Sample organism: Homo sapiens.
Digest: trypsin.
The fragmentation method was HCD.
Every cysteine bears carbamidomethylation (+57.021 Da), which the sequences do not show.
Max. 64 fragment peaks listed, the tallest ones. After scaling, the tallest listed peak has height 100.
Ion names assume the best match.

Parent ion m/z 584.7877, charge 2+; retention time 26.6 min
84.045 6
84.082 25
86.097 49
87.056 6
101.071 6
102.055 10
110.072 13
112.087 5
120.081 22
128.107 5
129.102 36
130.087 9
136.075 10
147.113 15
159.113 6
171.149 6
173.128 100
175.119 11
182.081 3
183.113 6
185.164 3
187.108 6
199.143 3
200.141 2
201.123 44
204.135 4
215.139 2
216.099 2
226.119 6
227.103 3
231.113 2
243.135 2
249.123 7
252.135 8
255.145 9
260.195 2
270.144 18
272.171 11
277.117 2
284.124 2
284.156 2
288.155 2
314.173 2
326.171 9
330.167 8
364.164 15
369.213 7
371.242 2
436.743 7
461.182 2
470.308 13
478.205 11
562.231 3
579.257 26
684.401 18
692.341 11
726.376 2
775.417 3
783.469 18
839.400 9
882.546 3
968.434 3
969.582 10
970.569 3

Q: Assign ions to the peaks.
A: 147.113 [y1]; 204.135 [y2]; 364.164 [y3]; 478.205 [y4]; 579.257 [y5]; 692.341 [y6]; 839.400 [y7]; 968.434 [y8]; 201.123 [b2]; 330.167 [b3]; 129.102 [y1-H2O]; 130.087 [y1-NH3]; 187.108 [y2-NH3]; 461.182 [y4-NH3]; 562.231 [y5-NH3]; 183.113 [b2-H2O]; 173.128 [a2]; 215.139 [internal IT]; 216.099 [internal TN]; 243.135 [internal LE]; 249.123 [internal EF-CO]; 277.117 [internal EF]; 84.045 [Imm-E-H2O]; 84.082 [Imm-K-NH3]; 86.097 [Imm-L/I]; 87.056 [Imm-N]; 102.055 [Imm-E]; 120.081 [Imm-F]

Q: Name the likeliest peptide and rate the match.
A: SLEFITNCGK
Probability: 0.99